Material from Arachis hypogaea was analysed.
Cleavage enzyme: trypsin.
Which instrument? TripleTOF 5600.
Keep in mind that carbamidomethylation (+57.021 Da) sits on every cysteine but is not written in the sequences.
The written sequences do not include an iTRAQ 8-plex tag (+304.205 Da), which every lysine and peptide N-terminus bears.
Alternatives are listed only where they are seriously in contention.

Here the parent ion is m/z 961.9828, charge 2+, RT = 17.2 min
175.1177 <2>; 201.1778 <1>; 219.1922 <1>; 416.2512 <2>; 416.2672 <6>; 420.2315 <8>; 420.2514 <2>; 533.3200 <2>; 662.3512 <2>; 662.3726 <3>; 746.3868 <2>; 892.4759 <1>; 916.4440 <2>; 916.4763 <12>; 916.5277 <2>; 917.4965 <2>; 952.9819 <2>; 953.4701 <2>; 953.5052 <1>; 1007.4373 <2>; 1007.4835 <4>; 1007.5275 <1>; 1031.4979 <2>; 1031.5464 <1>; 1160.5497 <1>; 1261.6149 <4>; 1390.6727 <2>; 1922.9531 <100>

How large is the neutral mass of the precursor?
A neutral mass of 1921.951 Da follows from (m/z − 1.00728) × 2.

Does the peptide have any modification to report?
No, none.

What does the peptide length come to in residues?
Residues: 14.

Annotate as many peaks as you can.
175.1177: y_1
416.2672: y_3
746.3868: y_6
916.4763: y_8
1031.4979: y_9
1160.5497: y_10
1261.6149: y_11
420.2315: b_1
533.3200: b_2
662.3726: b_3
1007.4835: b_6
952.9819: precursor-H2O^2+
953.4701: precursor-NH3^2+
1922.9531: precursor

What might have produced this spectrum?
- DLETEDGLTNDQLR [99%]

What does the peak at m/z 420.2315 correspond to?
m/z 420.2315: b_1, the first residue (D), charge 1+.

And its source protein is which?
acetyl-CoA carboxytransferase (accA2, E6Y6R9), residues 730 to 743.